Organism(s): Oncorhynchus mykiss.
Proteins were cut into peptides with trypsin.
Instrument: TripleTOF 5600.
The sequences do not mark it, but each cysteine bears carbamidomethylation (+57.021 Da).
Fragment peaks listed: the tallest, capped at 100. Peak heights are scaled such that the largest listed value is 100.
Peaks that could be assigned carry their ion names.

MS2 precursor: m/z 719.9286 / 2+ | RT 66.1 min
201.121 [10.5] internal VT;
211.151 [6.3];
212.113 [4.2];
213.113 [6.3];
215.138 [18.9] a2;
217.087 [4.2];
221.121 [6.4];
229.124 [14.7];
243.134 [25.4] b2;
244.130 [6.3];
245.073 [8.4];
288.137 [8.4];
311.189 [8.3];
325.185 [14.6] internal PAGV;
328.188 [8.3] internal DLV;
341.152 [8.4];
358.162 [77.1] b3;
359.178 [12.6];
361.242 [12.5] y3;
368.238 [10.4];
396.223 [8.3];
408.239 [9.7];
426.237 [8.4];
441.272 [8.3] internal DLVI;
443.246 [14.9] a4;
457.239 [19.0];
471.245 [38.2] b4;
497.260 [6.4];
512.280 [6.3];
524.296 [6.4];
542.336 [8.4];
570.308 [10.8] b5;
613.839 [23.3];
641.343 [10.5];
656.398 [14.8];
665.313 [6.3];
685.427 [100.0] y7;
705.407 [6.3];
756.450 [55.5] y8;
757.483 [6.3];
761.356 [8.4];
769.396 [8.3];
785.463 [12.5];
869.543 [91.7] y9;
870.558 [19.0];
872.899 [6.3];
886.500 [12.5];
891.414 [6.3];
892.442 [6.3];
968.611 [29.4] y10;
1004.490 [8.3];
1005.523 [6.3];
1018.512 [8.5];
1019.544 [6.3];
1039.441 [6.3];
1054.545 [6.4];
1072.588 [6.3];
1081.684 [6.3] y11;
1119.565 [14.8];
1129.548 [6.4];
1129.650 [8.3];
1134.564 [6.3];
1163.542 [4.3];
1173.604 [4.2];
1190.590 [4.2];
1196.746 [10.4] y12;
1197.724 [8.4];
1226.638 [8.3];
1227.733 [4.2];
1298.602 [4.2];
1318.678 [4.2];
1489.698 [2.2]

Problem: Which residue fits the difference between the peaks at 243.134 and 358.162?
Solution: gap=115.028; residue=aspartate (D); residue mass=115.027

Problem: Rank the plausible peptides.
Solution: LEDLVIAPAGVTLK, probability 0.99

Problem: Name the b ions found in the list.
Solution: b2, b3, b4 and b5.

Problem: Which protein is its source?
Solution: Inosine-5'-monophosphate dehydrogenase (IMPDH, A0A8K9X9E2), residues 232 to 245.

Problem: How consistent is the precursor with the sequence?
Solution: The calculated m/z equals 719.9294; accordingly, the error equals -1.1 ppm.